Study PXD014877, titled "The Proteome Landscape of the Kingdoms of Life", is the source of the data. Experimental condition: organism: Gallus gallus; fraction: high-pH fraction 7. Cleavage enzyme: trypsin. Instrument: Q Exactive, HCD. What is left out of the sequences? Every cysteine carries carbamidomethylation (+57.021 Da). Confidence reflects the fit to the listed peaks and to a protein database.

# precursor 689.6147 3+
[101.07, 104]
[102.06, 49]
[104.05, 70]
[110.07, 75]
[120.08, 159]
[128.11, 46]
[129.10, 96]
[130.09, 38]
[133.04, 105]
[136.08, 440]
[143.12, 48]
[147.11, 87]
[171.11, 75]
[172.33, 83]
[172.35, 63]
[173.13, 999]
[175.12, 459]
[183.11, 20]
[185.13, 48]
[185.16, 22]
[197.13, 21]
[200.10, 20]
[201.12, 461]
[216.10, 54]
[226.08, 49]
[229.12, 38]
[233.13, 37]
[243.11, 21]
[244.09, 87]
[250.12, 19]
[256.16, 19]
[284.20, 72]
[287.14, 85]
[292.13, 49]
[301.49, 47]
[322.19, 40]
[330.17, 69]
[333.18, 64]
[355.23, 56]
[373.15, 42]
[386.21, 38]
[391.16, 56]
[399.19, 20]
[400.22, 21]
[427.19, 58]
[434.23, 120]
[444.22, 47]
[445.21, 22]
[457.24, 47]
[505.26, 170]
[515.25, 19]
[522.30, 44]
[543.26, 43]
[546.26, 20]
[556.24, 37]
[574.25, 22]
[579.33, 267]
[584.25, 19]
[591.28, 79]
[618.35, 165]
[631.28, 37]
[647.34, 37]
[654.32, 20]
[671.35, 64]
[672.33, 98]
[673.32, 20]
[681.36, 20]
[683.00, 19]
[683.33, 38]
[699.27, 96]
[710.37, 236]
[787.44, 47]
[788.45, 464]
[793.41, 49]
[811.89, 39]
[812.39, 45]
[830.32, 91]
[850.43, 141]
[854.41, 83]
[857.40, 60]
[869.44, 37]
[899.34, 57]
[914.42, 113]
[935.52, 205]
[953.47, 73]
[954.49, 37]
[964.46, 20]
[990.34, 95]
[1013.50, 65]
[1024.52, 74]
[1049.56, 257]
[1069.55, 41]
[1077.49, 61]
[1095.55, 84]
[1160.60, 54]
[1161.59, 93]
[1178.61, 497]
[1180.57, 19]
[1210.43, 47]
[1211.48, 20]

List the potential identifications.
VTHDMDMCYGM[+15.9949]MGSLFR, 98%

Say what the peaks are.
Imm-M 104.05, Imm-H 110.07, Imm-F 120.08, Imm-C(cam) 133.04, Imm-Y 136.08, a2 173.13, y1 175.12, b2-18 183.11, b2 201.12, y2 322.19, y4 522.30, y5 579.33, b5 584.25, b6 699.27, y6 710.37, b7 830.32, y8-64 850.43, y7 857.40, y8 914.42, b8 990.34, y9 1077.49, b10 1210.43
Apparently also in the isolation window: TVENFVALATGEK, charge 2, m/z 689.86; its peaks: y1 147.11, b3 330.17, y3 333.18, y4 434.23, y5 505.26, b5 591.28, y6 618.35, y8 788.45, y9 935.52, y10 1049.56, y11 1178.61